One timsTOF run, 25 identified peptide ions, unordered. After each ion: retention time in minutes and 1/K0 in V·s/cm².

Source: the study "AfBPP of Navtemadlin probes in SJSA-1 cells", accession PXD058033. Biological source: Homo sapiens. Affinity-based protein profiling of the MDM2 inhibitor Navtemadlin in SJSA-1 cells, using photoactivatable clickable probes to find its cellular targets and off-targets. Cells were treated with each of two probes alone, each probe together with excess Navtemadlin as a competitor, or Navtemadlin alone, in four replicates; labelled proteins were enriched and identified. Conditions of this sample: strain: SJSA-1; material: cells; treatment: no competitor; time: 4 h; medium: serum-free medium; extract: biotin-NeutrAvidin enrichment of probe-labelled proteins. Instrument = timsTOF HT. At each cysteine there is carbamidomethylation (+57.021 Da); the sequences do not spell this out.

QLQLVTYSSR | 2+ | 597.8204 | 9.7 min | 0.950
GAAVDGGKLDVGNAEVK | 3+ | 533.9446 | 7.5 min | 0.896
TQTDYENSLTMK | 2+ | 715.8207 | 7.9 min | 1.012
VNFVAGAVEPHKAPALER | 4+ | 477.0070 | 9.6 min | 0.862
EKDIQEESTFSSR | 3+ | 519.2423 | 5.4 min | 0.862
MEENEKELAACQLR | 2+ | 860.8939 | 7.3 min | 1.108
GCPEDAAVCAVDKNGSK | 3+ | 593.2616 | 6.2 min | 0.913
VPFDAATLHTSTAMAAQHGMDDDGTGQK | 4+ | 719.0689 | 11.2 min | 0.994
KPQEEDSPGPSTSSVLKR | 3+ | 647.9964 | 5.4 min | 0.916
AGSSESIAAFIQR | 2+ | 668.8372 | 12.7 min | 0.991
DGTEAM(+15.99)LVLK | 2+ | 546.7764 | 8.6 min | 0.903
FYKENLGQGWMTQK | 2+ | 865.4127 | 9.8 min | 1.163
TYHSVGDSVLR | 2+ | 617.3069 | 6.8 min | 0.979
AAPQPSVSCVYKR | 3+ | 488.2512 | 6.3 min | 0.860
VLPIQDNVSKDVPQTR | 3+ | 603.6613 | 9.5 min | 0.900
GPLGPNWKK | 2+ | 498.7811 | 6.4 min | 0.900
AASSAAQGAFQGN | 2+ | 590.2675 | 5.4 min | 0.925
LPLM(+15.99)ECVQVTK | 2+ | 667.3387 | 9.6 min | 1.018
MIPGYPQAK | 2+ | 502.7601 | 7.6 min | 0.884
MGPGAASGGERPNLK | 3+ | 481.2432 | 5.1 min | 0.864
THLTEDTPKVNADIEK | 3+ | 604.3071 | 7.1 min | 0.965
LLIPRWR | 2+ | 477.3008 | 20.6 min | 0.901
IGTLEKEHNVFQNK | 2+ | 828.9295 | 7.2 min | 1.129
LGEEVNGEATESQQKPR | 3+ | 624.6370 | 4.5 min | 0.930
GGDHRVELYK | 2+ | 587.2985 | 4.5 min | 0.917